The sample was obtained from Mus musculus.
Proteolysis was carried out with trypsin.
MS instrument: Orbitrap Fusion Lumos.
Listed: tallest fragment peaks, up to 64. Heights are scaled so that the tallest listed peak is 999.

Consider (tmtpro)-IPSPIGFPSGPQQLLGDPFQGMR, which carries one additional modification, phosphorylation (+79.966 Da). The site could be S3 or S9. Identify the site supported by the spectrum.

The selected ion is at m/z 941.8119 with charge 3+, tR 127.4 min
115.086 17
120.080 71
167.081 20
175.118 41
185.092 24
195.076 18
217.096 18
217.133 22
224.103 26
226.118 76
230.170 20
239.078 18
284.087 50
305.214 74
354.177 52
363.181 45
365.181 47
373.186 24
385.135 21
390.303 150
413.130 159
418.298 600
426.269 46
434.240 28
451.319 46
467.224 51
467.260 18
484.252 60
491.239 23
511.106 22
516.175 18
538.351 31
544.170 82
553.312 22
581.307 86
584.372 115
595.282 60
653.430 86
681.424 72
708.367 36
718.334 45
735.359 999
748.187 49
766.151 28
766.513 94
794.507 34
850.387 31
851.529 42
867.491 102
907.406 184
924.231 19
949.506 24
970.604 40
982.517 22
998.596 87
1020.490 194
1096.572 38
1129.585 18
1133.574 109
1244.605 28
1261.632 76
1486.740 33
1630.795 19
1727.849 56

Ion(s) b6 at 949.506, b7 at 1096.572 and y16 at 1727.849: match for S3, no match for S9. Site: S3. Peptide: (tmtpro)-IPS(ph)PIGFPSGPQQLLGDPFQGMR.

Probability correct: 99%
Fragment ions: {"immonium F": 120.080, "int. PS-H2O": 167.081, "y1": 175.118, "int. PS": 185.092, "int. PQ": 226.118, "intact tag": 305.214, "int. PQQ": 354.177, "y3": 363.181, "int. PFQ": 373.186, "a1": 390.303, "b1": 418.298, "int. PSGPQ": 467.224, "int. PQQL": 467.260, "y4": 491.239, "b3-H3PO4": 584.372, "int. PSGPQQ": 595.282, "b4-H3PO4": 681.424, "y6-NH3": 718.334, "y6": 735.359, "b5-H3PO4": 794.507, "y7": 850.387, "b6-H3PO4": 851.529, "y8": 907.406, "b6": 949.506, "b7-H3PO4": 998.596, "y9": 1020.490, "b7": 1096.572, "y10": 1133.574, "y11-NH3": 1244.605, "y11": 1261.632, "y13": 1486.740, "y15": 1630.795, "y16": 1727.849}